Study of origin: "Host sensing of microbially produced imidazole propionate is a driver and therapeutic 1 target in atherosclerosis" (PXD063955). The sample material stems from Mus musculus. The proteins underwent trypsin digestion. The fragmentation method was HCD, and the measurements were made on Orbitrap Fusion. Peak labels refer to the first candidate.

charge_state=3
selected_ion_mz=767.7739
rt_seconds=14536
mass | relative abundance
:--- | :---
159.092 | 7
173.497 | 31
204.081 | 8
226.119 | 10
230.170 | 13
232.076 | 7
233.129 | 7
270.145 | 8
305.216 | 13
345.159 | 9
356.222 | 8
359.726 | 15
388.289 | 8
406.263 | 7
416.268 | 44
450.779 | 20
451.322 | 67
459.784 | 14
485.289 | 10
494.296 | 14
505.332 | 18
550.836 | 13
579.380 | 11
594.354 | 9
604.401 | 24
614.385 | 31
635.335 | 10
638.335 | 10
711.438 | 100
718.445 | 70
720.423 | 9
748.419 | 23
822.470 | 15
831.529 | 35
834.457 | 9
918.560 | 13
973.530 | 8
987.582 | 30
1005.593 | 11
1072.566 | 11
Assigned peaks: 451.32 y1 +K(tmtpro); 614.39 y2 +Y; 711.44 y3 +P; 356.22 y3^2; 406.26 b1 +(tmtpro)-T; 505.33 b2 +V; 604.40 b3 +V; 718.45 b4 +N; 831.53 b5 +I; 918.56 b6 +S; 1005.59 b7 +S; 822.47 y4-NH3; 987.58 b7-H2O; 204.08 internal C(cam)A-CO; 226.12 internal QP; 232.08 internal C(cam)A; 345.16 internal LC(cam)A; 305.22 cleaved tag
Sequence: (tmtpro)-TVVNISSLC(cam)ALQPYK(tmtpro)
Posterior probability: 99%
PTMs: a TMTpro tag on the N-terminus, carbamidomethylation on C9 and a TMTpro tag on K15; Elemental formula: C91[13C]14H175N21[15N]4O29S; Bonds covered: 10 of 14; Measured neutral mass: 2300.300 Da